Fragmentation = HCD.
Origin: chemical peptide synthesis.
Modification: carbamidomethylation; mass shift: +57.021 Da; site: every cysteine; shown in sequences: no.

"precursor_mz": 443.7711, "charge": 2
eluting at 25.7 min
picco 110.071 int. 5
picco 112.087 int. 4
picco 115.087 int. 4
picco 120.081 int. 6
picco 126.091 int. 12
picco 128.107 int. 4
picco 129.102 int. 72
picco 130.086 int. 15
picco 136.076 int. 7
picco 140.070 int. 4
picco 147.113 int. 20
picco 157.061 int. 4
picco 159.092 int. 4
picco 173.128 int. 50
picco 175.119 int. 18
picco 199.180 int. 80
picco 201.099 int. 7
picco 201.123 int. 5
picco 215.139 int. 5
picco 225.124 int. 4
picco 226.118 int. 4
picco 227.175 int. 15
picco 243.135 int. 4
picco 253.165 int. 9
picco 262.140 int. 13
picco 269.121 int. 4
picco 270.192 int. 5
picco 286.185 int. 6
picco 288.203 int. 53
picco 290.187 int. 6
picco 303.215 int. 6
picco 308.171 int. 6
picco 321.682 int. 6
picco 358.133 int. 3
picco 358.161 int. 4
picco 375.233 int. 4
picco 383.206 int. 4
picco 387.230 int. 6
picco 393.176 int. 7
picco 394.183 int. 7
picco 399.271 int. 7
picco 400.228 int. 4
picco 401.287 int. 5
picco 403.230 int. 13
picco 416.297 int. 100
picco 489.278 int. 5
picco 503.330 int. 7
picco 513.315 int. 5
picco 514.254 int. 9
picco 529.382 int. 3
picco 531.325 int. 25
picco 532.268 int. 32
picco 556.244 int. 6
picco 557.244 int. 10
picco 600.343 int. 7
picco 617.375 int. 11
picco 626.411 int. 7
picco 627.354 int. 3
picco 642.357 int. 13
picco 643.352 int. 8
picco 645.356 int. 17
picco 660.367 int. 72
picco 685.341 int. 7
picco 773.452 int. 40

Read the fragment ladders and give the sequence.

Neutral mass 885.528 Da (precursor m/z 443.7711, 2+).

y ions in order from the C-terminus, measured from water plus a proton (19.018):
y1 147.113: +128.095 = K
y2 303.215: +156.102 = R
y3 416.297: +113.082 = L/I
y4 531.325: +115.028 = D
y5 660.367: +129.042 = E
y6 773.452: +113.085 = L/I
Delta mass, final y ion to intact peptide (MH+): 113.08 = L/I

Match: LLEDLRK, calculated mass 885.528 Da. The steps do not tell L from I, so the letters chosen there are not shown by the ladders.

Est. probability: 99%
Fragment assignments: Imm-R-NH3 at 112.087 | y(1)-H2O at 129.102 | y(1)-NH3 at 130.086 | y(1) at 147.113 | a(2) at 199.180 | LE-CO internal at 215.139 | LE-H2O internal at 225.124 | b(2) at 227.175 | LE internal at 243.135 | LR internal at 270.192 | y(2)-NH3 at 286.185 | y(2) at 303.215 | y(5)-H2O(2+) at 321.682 | LED internal at 358.161 | y(6)(2+) at 387.230 | y(3)-NH3 at 399.271 | y(3) at 416.297 | y(4)-H2O at 513.315 | y(4) at 531.325 | y(5)-H2O at 642.357 | y(5) at 660.367 | y(6) at 773.452